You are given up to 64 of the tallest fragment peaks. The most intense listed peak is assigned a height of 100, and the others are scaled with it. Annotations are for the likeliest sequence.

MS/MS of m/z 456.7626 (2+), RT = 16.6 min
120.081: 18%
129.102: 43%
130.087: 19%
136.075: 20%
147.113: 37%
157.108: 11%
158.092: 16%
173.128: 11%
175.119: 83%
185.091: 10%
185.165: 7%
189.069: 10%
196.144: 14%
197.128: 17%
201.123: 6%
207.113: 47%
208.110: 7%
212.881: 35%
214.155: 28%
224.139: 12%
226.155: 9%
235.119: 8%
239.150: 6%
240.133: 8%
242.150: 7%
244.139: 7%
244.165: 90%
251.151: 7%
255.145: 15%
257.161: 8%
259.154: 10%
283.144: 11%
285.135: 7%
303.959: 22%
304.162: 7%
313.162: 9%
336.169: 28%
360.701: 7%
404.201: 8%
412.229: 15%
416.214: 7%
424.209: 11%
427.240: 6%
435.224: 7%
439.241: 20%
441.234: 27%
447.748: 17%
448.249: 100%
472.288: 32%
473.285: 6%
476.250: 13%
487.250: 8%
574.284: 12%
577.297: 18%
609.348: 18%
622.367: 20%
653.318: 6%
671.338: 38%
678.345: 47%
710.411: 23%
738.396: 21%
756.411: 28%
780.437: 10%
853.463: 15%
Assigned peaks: 120.08 imm F, 157.11 y1-H2O, 158.09 y1-NH3, 175.12 y1, 304.16 b5-H2O 2+, 313.16 b5 2+, 360.70 b6-H2O 2+, 424.21 b3-NH3, 441.23 b3, 447.75 precursor-H2O 2+, 448.25 precursor-NH3 2+, 472.29 y4, 609.35 y5, 710.41 a6, 738.40 b6, 756.41 y6
Sequence: RFHPSLR (0.99)
Mods: none; Calculated mass: 911.5090 Da; Matched intensity: 34%; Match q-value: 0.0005; Source protein: 28S rRNA (cytosine(4447)-C(5))-methyltransferase (NOP2, P46087); Location: 558-564; Protein's organism: Homo sapiens; Neutral mass: 911.511 Da

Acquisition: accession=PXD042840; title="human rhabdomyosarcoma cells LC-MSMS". organism=Homo sapiens. Sample conditions: run type: blank. Cleaved with trypsin. Instrument: Q Exactive HF; fragmentation: HCD.